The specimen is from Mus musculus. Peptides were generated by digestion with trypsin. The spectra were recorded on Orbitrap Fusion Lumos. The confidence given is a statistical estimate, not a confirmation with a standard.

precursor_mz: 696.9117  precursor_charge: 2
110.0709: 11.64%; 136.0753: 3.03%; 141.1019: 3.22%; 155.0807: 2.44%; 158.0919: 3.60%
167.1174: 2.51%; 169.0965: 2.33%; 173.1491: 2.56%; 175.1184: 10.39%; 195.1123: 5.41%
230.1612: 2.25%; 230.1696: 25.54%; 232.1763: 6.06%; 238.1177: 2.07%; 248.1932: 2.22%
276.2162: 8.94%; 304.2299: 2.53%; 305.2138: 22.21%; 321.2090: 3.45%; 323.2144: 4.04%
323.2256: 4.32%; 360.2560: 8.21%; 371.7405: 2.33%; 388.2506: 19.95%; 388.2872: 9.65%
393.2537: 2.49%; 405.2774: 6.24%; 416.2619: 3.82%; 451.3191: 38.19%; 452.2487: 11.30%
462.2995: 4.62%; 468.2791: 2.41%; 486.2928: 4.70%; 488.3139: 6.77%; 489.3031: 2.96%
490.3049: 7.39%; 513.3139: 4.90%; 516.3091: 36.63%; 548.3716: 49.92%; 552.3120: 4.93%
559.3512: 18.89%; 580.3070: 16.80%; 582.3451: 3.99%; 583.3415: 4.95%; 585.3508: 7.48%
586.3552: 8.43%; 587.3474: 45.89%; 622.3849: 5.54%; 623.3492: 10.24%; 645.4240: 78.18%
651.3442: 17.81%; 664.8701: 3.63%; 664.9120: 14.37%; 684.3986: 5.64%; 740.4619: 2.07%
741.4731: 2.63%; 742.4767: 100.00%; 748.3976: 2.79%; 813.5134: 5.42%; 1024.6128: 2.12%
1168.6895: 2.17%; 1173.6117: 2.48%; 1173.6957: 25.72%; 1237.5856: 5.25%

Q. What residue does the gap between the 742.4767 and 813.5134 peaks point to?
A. The gap is 71.0367, which matches alanine (A), residue mass 71.0371.

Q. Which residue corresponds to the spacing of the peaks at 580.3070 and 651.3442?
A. The gap comes to 71.0372. The residue that fits is alanine (A), residue mass 71.0371.

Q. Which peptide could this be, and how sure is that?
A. [TMTpro]-M[Oxidation]QAPPPK[TMTpro]
Estimated confidence: almost certain, 99%

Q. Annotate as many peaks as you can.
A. 141.1019 is int. AP-CO | 167.1174 is int. PP-CO | 169.0965 is int. AP | 195.1123 is int. PP | 305.2138 is cleaved tag | 371.7405 is y4++ | 451.3191 is y1 | 452.2487 is b1 | 516.3091 is b2-CH4SO | 548.3716 is y2 | 552.3120 is a2 | 580.3070 is b2 | 587.3474 is b3-CH4SO | 623.3492 is a3 | 645.4240 is y3 | 651.3442 is b3 | 664.9120 is prec-CH4SO++ | 684.3986 is b4-CH4SO | 742.4767 is y4 | 748.3976 is b4 | 813.5134 is y5

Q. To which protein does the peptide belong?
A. Protein PRRC2A (Prrc2a, Q7TSC1), residues 879 to 885.